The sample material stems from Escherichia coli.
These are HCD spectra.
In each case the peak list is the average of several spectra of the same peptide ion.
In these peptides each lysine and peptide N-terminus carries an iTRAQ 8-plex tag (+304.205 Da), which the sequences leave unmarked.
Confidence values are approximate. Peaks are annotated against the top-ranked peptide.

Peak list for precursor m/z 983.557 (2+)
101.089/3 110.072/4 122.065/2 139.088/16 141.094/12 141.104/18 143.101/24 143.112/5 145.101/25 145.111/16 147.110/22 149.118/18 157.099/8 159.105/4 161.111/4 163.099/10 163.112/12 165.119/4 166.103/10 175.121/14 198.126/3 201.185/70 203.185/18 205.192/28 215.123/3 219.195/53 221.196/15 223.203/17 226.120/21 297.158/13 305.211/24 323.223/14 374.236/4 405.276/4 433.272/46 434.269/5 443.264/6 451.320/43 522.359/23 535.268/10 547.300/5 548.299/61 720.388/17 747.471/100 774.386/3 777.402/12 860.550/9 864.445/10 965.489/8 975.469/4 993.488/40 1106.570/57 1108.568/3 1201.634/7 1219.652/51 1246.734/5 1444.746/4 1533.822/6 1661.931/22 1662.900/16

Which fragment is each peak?
747.471 -> y4, 548.299 -> b2, 1106.570 -> b8, 1219.652 -> b9, 433.272 -> b1, 451.320 -> y1, 993.488 -> b7, 305.211 -> tag ion, 522.359 -> y2, 226.120 -> internal-PQ, 720.388 -> b4, 297.158 -> internal-PQA, 777.402 -> b5, 864.445 -> b6, 860.550 -> y5, 965.489 -> a7, 1201.634 -> b9-H2O, 1246.734 -> y9, 434.269 -> b1 iso1, 1444.746 -> b11, 975.469 -> b7-H2O, 405.276 -> a1, 198.126 -> internal-PQ-CO

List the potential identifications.
1. QDTAGSELLPQAK (99%)

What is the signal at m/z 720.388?
The peak at m/z 720.388 belongs to b4, i.e. the first 4 residues (QDTA), charge 1+.

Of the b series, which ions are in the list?
b1, b2, b4, b5, b6, b7, b8, b9 and b11.

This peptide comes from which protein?
Uncharacterized protein YbiB (ybiB, P30177), residues 257 to 269.